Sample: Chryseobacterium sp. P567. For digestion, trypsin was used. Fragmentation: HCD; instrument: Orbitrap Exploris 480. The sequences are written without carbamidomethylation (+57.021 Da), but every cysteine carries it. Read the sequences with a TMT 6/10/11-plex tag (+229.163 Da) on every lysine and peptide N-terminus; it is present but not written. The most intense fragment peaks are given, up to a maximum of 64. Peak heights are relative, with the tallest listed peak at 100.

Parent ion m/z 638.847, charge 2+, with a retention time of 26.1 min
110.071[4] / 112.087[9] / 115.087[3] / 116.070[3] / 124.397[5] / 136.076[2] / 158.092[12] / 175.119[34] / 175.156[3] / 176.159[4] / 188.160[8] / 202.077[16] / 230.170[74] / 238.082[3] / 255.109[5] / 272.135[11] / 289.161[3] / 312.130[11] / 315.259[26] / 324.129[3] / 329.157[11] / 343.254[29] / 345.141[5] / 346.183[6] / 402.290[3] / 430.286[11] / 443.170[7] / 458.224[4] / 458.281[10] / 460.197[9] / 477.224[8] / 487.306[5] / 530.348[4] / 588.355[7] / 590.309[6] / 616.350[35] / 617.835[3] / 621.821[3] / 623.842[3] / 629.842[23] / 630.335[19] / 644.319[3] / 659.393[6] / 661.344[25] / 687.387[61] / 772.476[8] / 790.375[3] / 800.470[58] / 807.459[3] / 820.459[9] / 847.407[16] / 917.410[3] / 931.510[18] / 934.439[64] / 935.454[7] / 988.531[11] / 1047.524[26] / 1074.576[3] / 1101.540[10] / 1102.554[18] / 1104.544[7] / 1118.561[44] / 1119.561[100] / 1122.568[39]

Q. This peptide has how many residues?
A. Residue count: 10.

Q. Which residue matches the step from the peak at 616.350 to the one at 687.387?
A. The gap comes to 71.037. The residue that fits is alanine (A), residue mass 71.037.

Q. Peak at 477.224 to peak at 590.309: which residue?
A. Delta = 113.085; match: leucine or isoleucine (L/I) (residue mass 113.084).

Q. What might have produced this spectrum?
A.
  LSGEALMGNR (99%)

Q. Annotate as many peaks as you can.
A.
230.170	whole tag
934.439	y9
687.387	b5
800.470	b6
616.350	b4
175.119	y1
343.254	b1
315.259	a1
661.344	y6
629.842	prec-H2O(2+)
630.335	prec-NH3(2+)
931.510	b7
847.407	y8
158.092	y1-NH3
988.531	b8
329.157	y3-NH3
272.135	y2-NH3
430.286	b2
460.197	y4-NH3
112.087	R-NH3 immonium
477.224	y4
772.476	a6
588.355	a4
659.393	a5
590.309	y5
346.183	y3
487.306	b3
345.141	int(SGEA)
917.410	y9-NH3
402.290	a2
289.161	y2
644.319	y6-NH3

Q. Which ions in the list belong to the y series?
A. y1, y2, y3, y4, y5, y6, y8 and y9.